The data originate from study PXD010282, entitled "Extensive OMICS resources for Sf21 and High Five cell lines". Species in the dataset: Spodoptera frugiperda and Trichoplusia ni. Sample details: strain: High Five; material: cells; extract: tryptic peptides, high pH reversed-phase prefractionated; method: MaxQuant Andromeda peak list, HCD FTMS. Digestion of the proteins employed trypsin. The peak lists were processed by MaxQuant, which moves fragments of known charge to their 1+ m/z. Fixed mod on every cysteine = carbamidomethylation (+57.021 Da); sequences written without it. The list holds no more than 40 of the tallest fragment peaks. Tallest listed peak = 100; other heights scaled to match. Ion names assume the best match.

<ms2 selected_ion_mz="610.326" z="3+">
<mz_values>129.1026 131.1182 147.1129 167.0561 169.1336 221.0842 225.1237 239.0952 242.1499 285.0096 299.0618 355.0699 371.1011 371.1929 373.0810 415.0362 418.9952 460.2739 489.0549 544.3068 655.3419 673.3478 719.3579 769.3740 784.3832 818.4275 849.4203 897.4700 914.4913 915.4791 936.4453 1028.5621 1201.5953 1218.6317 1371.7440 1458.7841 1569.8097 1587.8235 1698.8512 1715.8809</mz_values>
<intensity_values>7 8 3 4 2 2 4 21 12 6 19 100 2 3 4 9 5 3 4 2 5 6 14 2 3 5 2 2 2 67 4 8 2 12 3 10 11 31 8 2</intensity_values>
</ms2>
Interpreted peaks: 129.1026 = y1-H2O, 147.1129 = y1, 225.1237 = b2-NH3, 242.1499 = b2, 371.1929 = b3, 460.2739 = y4, 719.3579 = y7, 784.3832 = b8-NH3, 818.4275 = y8, 897.4700 = b9-NH3, 914.4913 = b9, 915.4791 = y9, 1028.5621 = y10, 1371.7440 = y14, 1458.7841 = y15, 1569.8097 = y16-H2O, 1587.8235 = y16, 1698.8512 = y17-NH3, 1715.8809 = y17
Assignment: LQESAGSKLPVGSDEALK
Confidence: 0.99
Formula: C78H133N21O29
Backbone bonds with an ion: 10 of 17
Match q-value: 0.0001
Source protein: Elongator complex protein 1 (LOC113503364, A0A7E5WLQ1)
Protein positions: 819-836
Organism: Trichoplusia ni
Order taken from the database: A5-K8, G12-D14, E15-L17